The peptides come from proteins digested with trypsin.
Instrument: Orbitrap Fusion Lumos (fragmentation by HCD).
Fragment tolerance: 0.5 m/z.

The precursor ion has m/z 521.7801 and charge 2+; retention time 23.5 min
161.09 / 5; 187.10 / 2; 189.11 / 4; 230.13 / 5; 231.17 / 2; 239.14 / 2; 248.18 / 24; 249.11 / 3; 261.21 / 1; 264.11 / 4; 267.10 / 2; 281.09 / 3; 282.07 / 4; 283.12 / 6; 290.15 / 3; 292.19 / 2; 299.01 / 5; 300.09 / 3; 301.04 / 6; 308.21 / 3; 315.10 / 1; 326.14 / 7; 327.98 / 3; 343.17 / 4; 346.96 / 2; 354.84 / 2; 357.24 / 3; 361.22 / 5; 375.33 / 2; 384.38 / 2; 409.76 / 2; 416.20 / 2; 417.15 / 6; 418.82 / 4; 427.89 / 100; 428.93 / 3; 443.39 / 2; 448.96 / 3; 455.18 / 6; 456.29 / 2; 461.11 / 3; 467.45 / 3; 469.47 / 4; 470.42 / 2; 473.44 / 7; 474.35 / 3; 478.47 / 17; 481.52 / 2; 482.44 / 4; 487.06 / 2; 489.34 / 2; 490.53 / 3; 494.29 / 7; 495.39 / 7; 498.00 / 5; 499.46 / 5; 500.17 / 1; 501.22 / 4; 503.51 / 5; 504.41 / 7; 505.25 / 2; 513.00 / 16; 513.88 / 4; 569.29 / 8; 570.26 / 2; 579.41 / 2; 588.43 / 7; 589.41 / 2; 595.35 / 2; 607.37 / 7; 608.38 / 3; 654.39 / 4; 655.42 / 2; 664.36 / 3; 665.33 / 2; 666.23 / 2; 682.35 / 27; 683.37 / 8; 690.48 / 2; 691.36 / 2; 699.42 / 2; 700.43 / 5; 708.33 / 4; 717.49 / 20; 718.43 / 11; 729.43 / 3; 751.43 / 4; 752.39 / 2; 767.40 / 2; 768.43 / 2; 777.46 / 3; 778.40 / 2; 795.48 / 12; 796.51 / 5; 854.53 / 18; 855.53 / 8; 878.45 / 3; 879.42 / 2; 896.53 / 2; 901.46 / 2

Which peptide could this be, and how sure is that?
STHENLITK
Estimated probability: 99%

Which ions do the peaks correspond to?
- 161.09: a2
- 189.11: b2
- 248.18: y2
- 308.21: b3-H2O
- 326.14: b3
- 361.22: y3
- 427.89: y7^2
- 455.18: b4
- 478.47: y8^2
- 513.00: precursor-H2O^2
- 569.29: b5
- 570.26: b5 iso1
- 588.43: y5
- 589.41: y5 iso1
- 664.36: b6-H2O
- 682.35: b6
- 683.37: b6 iso1
- 700.43: y6-NH3
- 717.49: y6
- 718.43: y6 iso1
- 777.46: b7-H2O
- 795.48: b7
- 796.51: b7 iso1
- 854.53: y7
- 855.53: y7 iso1
- 878.45: b8-H2O
- 896.53: b8

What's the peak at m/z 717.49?
The annotation at m/z 717.49 is y6, which stands for the last 6 residues (ENLITK), charge 1+.

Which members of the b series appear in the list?
b2, b3, b4, b5, b6, b7 and b8.

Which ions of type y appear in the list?
y2, y3, y5, y6, y7 and y8.

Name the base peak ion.
m/z 427.89 is identified as y7^2, representing the last 7 residues (HENLITK), charge 2+.